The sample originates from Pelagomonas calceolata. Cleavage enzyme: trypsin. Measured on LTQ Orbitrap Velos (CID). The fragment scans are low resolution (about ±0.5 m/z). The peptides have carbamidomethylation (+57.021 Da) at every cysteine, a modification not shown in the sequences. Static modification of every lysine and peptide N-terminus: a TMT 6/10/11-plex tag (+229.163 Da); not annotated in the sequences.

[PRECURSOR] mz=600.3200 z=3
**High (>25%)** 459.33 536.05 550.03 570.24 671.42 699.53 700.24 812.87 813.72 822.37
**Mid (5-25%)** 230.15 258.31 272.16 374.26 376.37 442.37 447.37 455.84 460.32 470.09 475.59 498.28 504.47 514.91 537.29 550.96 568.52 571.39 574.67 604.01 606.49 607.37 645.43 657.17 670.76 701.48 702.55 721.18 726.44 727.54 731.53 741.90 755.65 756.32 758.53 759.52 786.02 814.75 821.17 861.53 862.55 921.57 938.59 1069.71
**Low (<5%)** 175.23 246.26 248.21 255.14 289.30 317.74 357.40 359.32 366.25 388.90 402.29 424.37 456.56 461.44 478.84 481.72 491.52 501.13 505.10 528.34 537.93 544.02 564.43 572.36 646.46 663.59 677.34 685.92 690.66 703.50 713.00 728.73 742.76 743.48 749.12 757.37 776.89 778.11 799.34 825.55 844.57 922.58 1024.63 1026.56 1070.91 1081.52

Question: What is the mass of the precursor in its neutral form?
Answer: Computed: 1797.938 Da. Method: (m/z − 1.00728) × 3.

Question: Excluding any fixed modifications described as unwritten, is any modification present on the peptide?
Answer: No.

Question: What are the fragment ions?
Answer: 175.23 y1, 289.30 y2, 402.29 y3, 459.33 y4, 861.53 y7, 1024.63 y8, 721.18 y11++, 359.32 b1, 258.31 b2++, 938.59 b5, 470.09 b5++, 550.03 b6++, 606.49 b7++, 670.76 b8++, 699.53 b9++, 756.32 b10++, 812.87 b11++, 442.37 y4-NH3, 645.43 b3-NH3, 758.53 b4-NH3, 921.57 b5-NH3, 460.32 y4 isotope, 646.46 b3-NH3 isotope, 759.52 b4-NH3 isotope, 862.55 y7 isotope, 922.58 b5-NH3 isotope

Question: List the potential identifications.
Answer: ERFLYCIEGINR
Chance of being right: 99%

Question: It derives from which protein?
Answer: Ribulose bisphosphate carboxylase large chain (PCAL00307_LOCUS749, A0A7S3ZJL7), residues 220 to 231 (shared; other genes: 1).

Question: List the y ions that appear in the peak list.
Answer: y1, y2, y3, y4, y7, y8 and y11.

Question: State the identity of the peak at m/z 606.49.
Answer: At m/z 606.49 the ion is b7++, which denotes the first 7 residues (ERFLYCI), charge 2+.